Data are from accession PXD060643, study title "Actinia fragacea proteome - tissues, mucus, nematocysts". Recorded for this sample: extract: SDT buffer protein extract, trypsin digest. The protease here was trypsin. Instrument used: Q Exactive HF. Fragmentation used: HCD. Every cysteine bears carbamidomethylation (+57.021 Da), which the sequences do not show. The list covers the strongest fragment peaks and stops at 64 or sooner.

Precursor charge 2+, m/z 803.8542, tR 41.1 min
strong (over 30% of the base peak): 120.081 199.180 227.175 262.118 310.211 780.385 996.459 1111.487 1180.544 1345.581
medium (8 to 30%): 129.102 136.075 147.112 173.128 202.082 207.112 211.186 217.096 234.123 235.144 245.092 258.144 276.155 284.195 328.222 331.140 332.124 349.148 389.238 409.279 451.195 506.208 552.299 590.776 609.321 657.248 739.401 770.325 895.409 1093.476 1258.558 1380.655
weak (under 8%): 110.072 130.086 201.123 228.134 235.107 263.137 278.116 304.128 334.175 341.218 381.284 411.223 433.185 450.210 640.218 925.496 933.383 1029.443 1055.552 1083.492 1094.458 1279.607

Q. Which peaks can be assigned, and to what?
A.
y_1 +K	147.112
y_2 +E	276.155
y_3 +I	389.238
y_4 +Y	552.299
y_5 +G	609.321
y_7 +GN	780.385
y_8 +D	895.409
y_9 +T	996.459
y_10 +D	1111.487
y_11 +F	1258.558
y_12 +S	1345.581
b_2 +FN	262.118
b_3 +S	349.148
y_1-H2O	129.102
y_1-NH3	130.086
y_2-H2O	258.144
y_10-H2O	1093.476
y_10-NH3	1094.458
b_2-NH3	245.092
b_3-H2O	331.140
b_3-NH3	332.124
a_2	234.123
internal NS	202.082
internal SF-CO	207.112
internal SF-H2O	217.096
internal SF	235.107
internal GYI	334.175
immonium F	120.081
immonium Y	136.075

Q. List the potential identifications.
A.
1. FNSFDTDGNGYIEK: high, 99%

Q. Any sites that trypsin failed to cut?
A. No.

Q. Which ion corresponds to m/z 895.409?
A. m/z 895.409 is due to y_8, that is, the last 8 residues (DGNGYIEK), charge 1+.